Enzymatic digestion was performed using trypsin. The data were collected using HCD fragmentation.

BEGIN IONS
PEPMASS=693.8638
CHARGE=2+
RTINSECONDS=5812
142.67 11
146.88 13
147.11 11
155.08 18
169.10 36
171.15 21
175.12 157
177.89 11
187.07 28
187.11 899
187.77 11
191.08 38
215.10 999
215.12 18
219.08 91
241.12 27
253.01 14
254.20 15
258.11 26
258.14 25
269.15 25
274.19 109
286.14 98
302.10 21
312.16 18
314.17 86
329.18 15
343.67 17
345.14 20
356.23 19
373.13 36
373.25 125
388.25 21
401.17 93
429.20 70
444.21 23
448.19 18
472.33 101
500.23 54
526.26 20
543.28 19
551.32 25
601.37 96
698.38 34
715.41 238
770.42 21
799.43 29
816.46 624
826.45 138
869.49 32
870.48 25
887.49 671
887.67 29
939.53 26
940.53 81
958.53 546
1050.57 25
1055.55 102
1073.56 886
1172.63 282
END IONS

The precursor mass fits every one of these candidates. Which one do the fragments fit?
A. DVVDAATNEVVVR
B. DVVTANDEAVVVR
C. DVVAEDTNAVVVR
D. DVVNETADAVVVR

Answer: A (DVVDAATNEVVVR).

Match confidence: almost certain, 99%
Fragment ions:
y(1)	175.12
y(2)	274.19
y(3)	373.25
y(4)	472.33
y(5)	601.37
y(6)	715.41
y(7)	816.46
y(8)	887.49
y(9)	958.53
y(10)	1073.56
y(11)	1172.63
b(2)	215.10
b(3)	314.17
b(4)	429.20
b(5)	500.23
y(3)-NH3	356.23
y(6)-NH3	698.38
y(7)-NH3	799.43
y(8)-H2O	869.49
y(9)-H2O	940.53
y(10)-H2O	1055.55
a(2)	187.11
internal-DA	187.07
internal-DAA	258.11
internal-VDA	286.14
internal-TNE	345.14